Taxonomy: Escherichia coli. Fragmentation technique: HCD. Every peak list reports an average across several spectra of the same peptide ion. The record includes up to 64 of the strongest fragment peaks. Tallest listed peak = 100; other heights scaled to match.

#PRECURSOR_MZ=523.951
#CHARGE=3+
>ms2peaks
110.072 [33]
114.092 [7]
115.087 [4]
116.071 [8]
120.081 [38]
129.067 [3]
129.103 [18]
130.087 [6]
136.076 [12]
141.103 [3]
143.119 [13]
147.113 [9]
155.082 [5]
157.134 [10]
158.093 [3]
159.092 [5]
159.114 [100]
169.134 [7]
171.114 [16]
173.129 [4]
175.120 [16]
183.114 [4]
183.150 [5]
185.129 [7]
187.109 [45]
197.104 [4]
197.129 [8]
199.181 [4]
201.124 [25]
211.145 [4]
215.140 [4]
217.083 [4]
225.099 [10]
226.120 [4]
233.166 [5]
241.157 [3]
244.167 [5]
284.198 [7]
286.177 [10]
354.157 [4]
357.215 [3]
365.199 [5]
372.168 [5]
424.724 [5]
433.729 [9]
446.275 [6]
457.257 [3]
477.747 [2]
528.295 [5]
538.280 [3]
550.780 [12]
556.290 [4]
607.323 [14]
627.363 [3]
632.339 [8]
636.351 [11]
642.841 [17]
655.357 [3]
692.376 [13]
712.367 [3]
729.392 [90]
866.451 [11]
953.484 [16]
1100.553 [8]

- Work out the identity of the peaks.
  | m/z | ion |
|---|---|
| 110.072 | imm(H) |
| 120.081 | imm(F) |
| 143.119 | int VA-CO |
| 155.082 | int PG |
| 157.134 | int AL-CO |
| 158.093 | y1-NH3 |
| 159.114 | a2 |
| 171.114 | int VA |
| 173.129 | int LS-CO |
| 175.120 | y1 |
| 183.114 | int LS-H2O |
| 185.129 | int AL |
| 187.109 | b2 |
| 197.104 | int SH-CO |
| 201.124 | int LS |
| 225.099 | int SH |
| 284.198 | int VAL |
| 286.177 | b3 |
| 354.157 | int FSH-H2O |
| 357.215 | b4 |
| 365.199 | y7^2 |
| 372.168 | int FSH |
| 424.724 | y8-H2O^2 |
| 433.729 | y8^2 |
| 446.275 | y4 |
| 550.780 | y10^2 |
| 607.323 | y11^2 |
| 632.339 | y6 |
| 642.841 | y12^2 |
| 692.376 | y13^2 |
| 712.367 | y7-NH3 |
| 729.392 | y7 |
| 866.451 | y8 |
| 953.484 | y9 |
| 1100.553 | y10 |

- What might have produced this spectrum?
  SVVALFSHPGELSAR
Est. probability: 99%

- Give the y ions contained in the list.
  y1, y4, y6, y7, y8, y9, y10, y11, y12 and y13.

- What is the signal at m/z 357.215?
  The signal at m/z 357.215 corresponds to b4, namely the first 4 residues (SVVA), charge 1+.